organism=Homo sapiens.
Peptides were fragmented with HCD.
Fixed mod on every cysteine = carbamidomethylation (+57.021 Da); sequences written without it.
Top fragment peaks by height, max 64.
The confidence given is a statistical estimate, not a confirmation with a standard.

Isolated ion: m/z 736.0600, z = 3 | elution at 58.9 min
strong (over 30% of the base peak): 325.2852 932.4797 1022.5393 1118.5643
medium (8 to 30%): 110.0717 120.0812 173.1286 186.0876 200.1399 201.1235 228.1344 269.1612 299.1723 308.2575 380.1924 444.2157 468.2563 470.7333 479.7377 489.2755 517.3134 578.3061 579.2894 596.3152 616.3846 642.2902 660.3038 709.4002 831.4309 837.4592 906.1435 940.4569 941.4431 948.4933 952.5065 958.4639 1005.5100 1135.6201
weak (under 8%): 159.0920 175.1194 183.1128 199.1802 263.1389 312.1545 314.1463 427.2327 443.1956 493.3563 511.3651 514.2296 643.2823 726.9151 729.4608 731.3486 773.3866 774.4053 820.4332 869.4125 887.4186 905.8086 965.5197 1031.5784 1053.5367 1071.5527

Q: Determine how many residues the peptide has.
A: 20 residues.

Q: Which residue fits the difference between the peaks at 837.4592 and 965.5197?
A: Measured gap 128.0605 versus residue mass 128.0586: a match to glutamine (Q).

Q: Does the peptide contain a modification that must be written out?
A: No modifications to list.

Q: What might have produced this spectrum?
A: QVTMAELNAIIGQQLQAQHL
Confidence in the match: 99%
Alternative assignments: nothing close

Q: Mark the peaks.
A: 269.1612: y2; 468.2563: y4; 596.3152: y5; 709.4002: y6; 837.4592: y7; 965.5197: y8; 1022.5393: y9; 1135.6201: y10; 228.1344: b2; 660.3038: b6; 773.3866: b7; 958.4639: b9; 1071.5527: b10; 380.1924: y3-17; 579.2894: y5-17; 820.4332: y7-17; 948.4933: y8-17; 1005.5100: y9-17; 312.1545: b3-17; 443.1956: b4-17; 514.2296: b5-17; 642.2902: b6-18; 643.2823: b6-17; 869.4125: b8-18; 940.4569: b9-18; 941.4431: b9-17; 1053.5367: b10-18; 200.1399: a2; 173.1286: int VT-28; 183.1128: int VT-18; 186.0876: int NA; 201.1235: int VT; 299.1723: int LNA; 314.1463: int GQQ; 427.2327: int IGQQ; 110.0717: imm. H

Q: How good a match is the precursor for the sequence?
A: The theoretical value, m/z 736.0598, yields a relative error of +0.3 ppm.

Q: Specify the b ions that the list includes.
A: b2, b6, b7, b9 and b10.

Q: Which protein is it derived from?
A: Transducin-like enhancer protein 4 (TLE4, Q04727), residues 119 to 138.